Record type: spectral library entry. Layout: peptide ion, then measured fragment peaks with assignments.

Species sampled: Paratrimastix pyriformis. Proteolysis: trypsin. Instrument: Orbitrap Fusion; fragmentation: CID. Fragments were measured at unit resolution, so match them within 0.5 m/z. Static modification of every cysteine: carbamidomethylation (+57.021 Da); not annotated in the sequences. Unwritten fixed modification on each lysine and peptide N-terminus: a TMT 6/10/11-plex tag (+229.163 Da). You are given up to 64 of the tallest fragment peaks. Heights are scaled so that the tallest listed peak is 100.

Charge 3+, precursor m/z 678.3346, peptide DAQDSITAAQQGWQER
304.23; 18 [y2],
333.28; 8,
365.18; 13,
414.24; 7 [y3-H2O],
420.30; 14,
421.32; 11,
430.23; 12,
432.33; 44 [y3],
448.21; 51,
457.19; 7,
471.79; 35,
480.67; 26,
507.22; 100,
507.85; 11,
516.36; 16 [a3 or b8^2],
533.40; 17,
537.23; 8 [y9^2],
543.07; 10 [b9-H2O^2],
551.09; 9,
551.77; 58 [b9^2],
561.28; 42,
574.66; 7,
579.25; 43,
586.36; 11,
587.75; 17 [y10^2],
612.34; 6,
614.46; 7,
615.43; 6,
618.24; 32 [y4],
624.69; 13,
626.48; 8,
628.69; 7,
629.33; 7,
645.31; 10,
646.20; 18,
649.81; 7,
656.35; 11,
657.18; 38,
658.23; 16,
659.40; 18 [b4],
660.30; 17,
666.28; 13,
669.28; 14,
670.70; 7,
699.55; 8 [b12-H2O^2],
708.36; 57 [b12^2],
746.32; 16 [b5],
782.72; 16,
785.02; 9,
787.34; 14,
792.37; 9,
801.43; 30 [b13^2],
803.42; 32 [y6],
859.50; 40 [b6],
865.28; 13,
893.56; 8,
930.02; 29 [b15^2],
931.55; 33 [y7],
960.61; 24 [b7],
1002.59; 19 [y8],
1024.32; 8,
1031.59; 18 [b8],
1102.66; 27 [b9],
1230.84; 11 [b10]
Posterior probability: 99%

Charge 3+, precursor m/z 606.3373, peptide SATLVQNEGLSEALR
272.17; 8,
288.35; 9 [y5^2 or y2],
347.92; 8,
351.35; 20,
359.32; 10 [y3],
376.30; 7,
386.28; 9,
396.21; 10,
404.48; 15,
415.24; 7 [b6^2],
472.13; 9,
478.18; 16,
488.26; 15 [y4],
489.39; 14,
505.68; 9,
513.92; 8,
523.42; 17,
528.26; 11,
536.86; 55 [b8^2],
546.79; 16,
553.19; 12,
554.04; 9,
556.92; 15,
558.80; 24 [y10^2],
561.99; 87,
565.35; 19 [b9^2],
566.72; 11,
570.50; 73,
574.34; 11 [a4],
575.30; 38 [y5],
584.43; 10,
588.48; 9,
590.40; 19,
594.63; 35,
595.84; 7,
597.21; 13,
600.22; 12,
600.88; 13,
621.85; 14 [b10^2],
637.32; 6,
665.24; 13 [b11^2 or y12^2],
688.23; 9 [y6],
689.30; 6,
694.37; 100,
695.42; 31,
701.39; 30 [b5],
713.90; 6,
716.11; 7,
722.35; 6,
730.69; 6,
745.37; 39 [y7],
748.77; 6,
765.25; 20,
772.99; 12,
807.36; 17,
808.48; 7,
821.91; 18 [b14^2],
829.78; 20,
862.47; 26,
863.57; 15,
874.46; 7 [y8],
988.48; 9 [y9],
1009.56; 15,
1010.52; 9
Posterior probability: 99%

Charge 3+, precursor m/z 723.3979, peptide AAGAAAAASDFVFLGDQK
321.86; 3,
357.40; 5,
376.32; 14 [y1],
377.48; 2 [y1+i],
392.90; 14 [b8^2],
414.24; 1,
436.16; 2,
436.86; 2,
468.98; 5 [y6^2],
484.85; 6 [b10-H2O^2],
487.31; 3 [y2-NH3],
493.88; 14 [b10^2],
500.28; 2 [b4],
504.33; 10 [y2],
505.37; 2 [y2+i],
518.76; 2,
553.58; 3,
561.25; 3,
567.50; 46 [b11^2],
571.31; 4 [b5],
601.33; 2,
602.46; 3,
607.94; 3 [b12-H2O^2],
617.03; 100 [b12^2],
618.17; 3,
618.77; 1,
619.39; 21 [y3],
620.48; 7 [y3+i],
642.29; 6 [b6],
643.28; 2 [b6+i],
658.30; 7 [y4-H2O],
659.28; 4,
660.33; 2,
676.29; 71 [y4],
677.35; 23 [y4+i],
689.82; 2,
690.57; 70 [b13^2],
691.59; 1,
692.33; 3,
711.80; 6,
713.31; 7 [b7],
714.45; 2 [b7+i],
717.58; 2,
747.17; 42 [b14^2],
771.57; 2,
775.70; 22 [b15^2],
784.37; 9 [b8],
785.39; 3 [b8+i],
789.48; 13 [y5],
790.50; 6,
896.82; 2,
897.51; 3,
919.43; 2,
936.58; 15 [y6],
937.71; 10 [y6+i],
986.54; 6 [b10],
987.55; 3 [b10+i],
1035.60; 4 [y7],
1036.57; 2 [y7+i],
1133.64; 4 [b11],
1134.56; 2 [b11+i],
1232.69; 7 [b12],
1233.79; 6 [b12+i],
1380.91; 2
Posterior probability: 99%